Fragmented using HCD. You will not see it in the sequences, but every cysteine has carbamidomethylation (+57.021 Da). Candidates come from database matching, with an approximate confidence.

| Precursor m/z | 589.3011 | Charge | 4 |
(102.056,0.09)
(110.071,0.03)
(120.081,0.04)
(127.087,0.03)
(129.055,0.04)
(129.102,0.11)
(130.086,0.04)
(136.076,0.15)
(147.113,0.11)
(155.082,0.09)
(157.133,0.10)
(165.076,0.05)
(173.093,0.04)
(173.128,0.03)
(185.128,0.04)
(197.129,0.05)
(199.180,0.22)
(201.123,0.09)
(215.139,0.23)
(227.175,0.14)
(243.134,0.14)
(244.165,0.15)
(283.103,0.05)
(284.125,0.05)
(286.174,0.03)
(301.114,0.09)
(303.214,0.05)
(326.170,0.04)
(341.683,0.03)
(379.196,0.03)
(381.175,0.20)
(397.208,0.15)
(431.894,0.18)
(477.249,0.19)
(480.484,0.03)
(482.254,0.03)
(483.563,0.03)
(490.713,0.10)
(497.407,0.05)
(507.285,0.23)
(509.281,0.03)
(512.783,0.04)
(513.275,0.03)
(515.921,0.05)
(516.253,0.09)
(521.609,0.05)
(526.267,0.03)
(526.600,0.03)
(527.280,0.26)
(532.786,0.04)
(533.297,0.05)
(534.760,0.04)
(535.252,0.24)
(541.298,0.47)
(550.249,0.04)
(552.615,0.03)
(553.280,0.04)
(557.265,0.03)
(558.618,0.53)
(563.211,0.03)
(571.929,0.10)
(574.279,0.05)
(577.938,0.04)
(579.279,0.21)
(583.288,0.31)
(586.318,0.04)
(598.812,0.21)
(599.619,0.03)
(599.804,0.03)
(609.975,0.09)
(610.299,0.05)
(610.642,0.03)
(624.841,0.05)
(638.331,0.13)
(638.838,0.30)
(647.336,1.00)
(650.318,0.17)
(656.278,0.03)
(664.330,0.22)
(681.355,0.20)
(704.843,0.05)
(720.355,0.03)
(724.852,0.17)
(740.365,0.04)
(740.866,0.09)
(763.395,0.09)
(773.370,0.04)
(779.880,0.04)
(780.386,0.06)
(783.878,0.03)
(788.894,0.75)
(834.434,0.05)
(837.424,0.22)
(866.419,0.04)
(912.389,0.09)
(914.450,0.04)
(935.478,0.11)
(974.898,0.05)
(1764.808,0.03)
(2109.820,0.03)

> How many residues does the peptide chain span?
Length: 23 residues.

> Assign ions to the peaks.
147.113 is y1 | 303.214 is y2 | 512.783 is y9^2+ | 541.298 is y10^2+ | 598.812 is y11^2+ | 647.336 is y12^2+ | 431.894 is y12^3+ | 704.843 is y13^2+ | 740.365 is y14^2+ | 788.894 is y15^2+ | 526.267 is y15^3+ | 837.424 is y16^2+ | 558.618 is y16^3+ | 914.450 is y18^2+ | 609.975 is y18^3+ | 227.175 is b2 | 527.280 is b5 | 681.355 is b7 | 129.102 is y1-H2O | 130.086 is y1-NH3 | 532.786 is y10-NH3^2+ | 638.331 is y12-H2O^2+ | 779.880 is y15-H2O^2+ | 780.386 is y15-NH3^2+ | 664.330 is b7-NH3 | 199.180 is a2 | 127.087 is internal PG-CO | 155.082 is internal PG | 215.139 is internal LE-CO | 243.134 is internal LE | 283.103 is internal EGN-H2O | 284.125 is internal PAD | 301.114 is internal EGN | 381.175 is internal PPAD | 535.252 is internal PGPPAD | 102.056 is imm. E | 526.600 is y15^3+ isotope

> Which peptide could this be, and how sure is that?
LLEGNPGPPADPDGGPRPQADRK (confident, 99%)

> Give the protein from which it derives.
Mitochondrial antiviral-signaling protein (MAVS, Q7Z434), residues 478 to 500.

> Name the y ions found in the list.
y1, y2, y9, y10, y11, y12, y13, y14, y15, y16 and y18.

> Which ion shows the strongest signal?
The annotation at m/z 647.336 is y12^2+, which stands for the last 12 residues (PDGGPRPQADRK), charge 2+.

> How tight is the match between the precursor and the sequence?
Against the calculated m/z of 589.3016, the error is -0.9 ppm.